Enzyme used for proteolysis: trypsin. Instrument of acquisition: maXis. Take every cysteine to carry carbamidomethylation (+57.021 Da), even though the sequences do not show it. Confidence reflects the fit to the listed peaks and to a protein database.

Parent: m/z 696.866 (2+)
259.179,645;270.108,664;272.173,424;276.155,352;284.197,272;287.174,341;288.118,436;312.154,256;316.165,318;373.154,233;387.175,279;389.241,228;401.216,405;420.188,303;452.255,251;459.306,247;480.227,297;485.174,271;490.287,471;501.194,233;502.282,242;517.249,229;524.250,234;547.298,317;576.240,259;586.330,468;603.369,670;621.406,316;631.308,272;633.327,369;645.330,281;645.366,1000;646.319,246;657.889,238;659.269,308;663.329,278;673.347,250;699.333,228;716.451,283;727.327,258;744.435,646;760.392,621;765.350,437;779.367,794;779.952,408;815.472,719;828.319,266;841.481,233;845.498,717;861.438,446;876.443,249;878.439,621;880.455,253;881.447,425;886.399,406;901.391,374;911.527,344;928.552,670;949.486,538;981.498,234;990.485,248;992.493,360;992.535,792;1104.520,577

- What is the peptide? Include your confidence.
  1) ASELM(ox)ELLTLEK [99%]

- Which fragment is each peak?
  y8 992.54
y7 845.50
y5 603.37
b3-H2O 270.11
y4 490.29
b3 288.12
y2 276.16
b6-H2O 659.27
y6 716.45
y3 389.24